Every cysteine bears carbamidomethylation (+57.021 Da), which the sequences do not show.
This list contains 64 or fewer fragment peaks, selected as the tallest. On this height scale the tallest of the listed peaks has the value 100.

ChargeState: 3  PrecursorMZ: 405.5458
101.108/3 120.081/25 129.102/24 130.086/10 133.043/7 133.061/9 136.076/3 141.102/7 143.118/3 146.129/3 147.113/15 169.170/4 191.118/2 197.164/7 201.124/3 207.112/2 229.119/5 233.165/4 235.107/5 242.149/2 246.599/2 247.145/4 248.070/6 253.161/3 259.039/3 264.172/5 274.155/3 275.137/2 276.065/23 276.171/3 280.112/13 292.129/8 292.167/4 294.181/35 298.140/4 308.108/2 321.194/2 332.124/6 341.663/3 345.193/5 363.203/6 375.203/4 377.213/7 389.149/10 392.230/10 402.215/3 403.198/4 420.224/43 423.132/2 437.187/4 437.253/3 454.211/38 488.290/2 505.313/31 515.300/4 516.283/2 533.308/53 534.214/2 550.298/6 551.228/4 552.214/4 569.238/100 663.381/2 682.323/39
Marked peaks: 569.238 is y4 | 533.308 is b5 | 420.224 is b4 | 682.323 is y5 | 454.211 is y3 | 294.181 is y2 | 505.313 is a5 | 120.081 is immonium F | 129.102 is y1-H2O | 276.065 is internal DC | 147.113 is y1 | 280.112 is internal CF-CO | 389.149 is internal LDC | 392.230 is a4 | 130.086 is y1-NH3 | 292.129 is internal YAG | 133.043 is immonium C(cam) | 363.203 is b3 | 248.070 is internal DC-CO | 264.172 is a2 | 235.107 is internal YA | 229.119 is internal LD | 345.193 is b3-H2O | 552.214 is y4-NH3 | 292.167 is b2 | 515.300 is b5-H2O | 403.198 is b4-NH3 | 551.228 is y4-H2O | 437.187 is y3-NH3 | 136.076 is immonium Y | 341.663 is y5²⁺ | 201.124 is internal LD-CO | 276.171 is y2-H2O | 402.215 is b4-H2O | 101.108 is a1 | 274.155 is b2-H2O | 516.283 is b5-NH3 | 308.108 is internal CF | 423.132 is internal DCF | 207.112 is internal YA-CO | 275.137 is b2-NH3 | 242.149 is internal AGI
Peptide: KYAGILDCFK
Assignment confidence: 99%
Chemical formula: C56H87N13O15S
Mass error: -0.8 ppm
Share of listed intensity explained: 87%
Protein's organism: Saccharomyces cerevisiae
Observed mass: 1213.616 Da

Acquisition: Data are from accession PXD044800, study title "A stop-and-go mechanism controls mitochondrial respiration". Sample: Saccharomyces cerevisiae. Conditions of this sample: material: mitochondria. The peptides come from proteins digested with trypsin. The instrument was Orbitrap Exploris 480.